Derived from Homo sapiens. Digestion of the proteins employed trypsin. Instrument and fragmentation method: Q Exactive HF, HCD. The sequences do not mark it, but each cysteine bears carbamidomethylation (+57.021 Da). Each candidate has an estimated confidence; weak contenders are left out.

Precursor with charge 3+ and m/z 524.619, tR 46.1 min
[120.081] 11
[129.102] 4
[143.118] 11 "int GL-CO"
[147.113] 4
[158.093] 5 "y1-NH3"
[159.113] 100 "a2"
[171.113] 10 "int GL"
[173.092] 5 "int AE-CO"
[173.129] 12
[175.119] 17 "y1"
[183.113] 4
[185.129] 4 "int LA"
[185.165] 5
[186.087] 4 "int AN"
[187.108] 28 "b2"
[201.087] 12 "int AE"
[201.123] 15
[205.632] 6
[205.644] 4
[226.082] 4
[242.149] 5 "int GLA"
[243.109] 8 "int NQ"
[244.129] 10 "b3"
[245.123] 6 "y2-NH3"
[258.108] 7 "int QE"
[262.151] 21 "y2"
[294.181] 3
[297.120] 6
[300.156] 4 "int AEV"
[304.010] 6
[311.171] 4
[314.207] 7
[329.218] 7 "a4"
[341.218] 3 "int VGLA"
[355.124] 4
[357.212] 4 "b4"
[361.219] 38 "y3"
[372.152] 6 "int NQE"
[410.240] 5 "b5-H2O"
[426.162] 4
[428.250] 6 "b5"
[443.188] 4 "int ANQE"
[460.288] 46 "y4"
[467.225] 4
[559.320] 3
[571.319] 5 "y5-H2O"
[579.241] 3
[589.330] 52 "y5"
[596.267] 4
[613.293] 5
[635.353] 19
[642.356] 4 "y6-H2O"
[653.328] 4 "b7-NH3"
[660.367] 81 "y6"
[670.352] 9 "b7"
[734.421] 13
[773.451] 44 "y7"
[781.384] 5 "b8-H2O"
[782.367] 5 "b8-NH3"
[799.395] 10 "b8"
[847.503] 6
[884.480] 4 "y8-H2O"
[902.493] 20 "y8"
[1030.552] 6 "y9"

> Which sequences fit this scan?
SVGLANQELAEVVSR
Assignment confidence: 99%

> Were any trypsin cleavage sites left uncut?
The peptide contains none.